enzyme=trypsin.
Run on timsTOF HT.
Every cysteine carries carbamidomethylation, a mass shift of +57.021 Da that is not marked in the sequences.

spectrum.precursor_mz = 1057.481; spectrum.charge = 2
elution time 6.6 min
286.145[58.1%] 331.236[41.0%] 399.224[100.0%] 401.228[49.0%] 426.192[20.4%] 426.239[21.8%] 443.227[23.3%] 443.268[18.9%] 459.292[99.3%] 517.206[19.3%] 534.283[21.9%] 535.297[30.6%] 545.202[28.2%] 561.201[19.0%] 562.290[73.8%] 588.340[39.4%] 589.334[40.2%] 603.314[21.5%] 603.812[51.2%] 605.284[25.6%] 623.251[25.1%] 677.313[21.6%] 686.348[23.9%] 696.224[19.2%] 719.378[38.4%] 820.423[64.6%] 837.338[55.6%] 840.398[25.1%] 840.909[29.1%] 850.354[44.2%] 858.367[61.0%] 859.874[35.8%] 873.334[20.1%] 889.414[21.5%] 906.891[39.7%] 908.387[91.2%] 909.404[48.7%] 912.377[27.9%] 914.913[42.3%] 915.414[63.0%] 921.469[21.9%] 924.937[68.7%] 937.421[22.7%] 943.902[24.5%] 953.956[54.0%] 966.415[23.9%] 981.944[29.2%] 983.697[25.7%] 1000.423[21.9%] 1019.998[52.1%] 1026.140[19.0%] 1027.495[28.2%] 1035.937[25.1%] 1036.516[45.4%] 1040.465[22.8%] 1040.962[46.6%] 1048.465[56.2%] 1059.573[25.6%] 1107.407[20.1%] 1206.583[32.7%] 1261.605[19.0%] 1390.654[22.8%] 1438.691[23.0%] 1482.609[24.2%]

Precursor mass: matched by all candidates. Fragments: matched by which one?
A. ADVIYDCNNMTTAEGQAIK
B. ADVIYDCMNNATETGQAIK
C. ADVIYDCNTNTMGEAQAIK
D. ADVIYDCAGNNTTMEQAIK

Select D (ADVIYDCAGNNTTMEQAIK). Series b and y, matched ions: 9 for A, 9 for B, 9 for C and 15 for D.

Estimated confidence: confident
Ion assignments: 331.236: y3 +AIK, 459.292: y4 +Q, 588.340: y5 +E, 719.378: y6 +M, 820.423: y7 +T, 921.469: y8 +T, 1206.583: y11 +GNN, 858.367: y15(2+), 914.913: y16(2+) +I, 286.145: b3 +ADV, 399.224: b4 +I, 562.290: b5 +Y, 677.313: b6 +D, 837.338: b7 +C, 908.387: b8 +A, 1048.465: p-H2O(2+), 915.414: y16(2+) M+1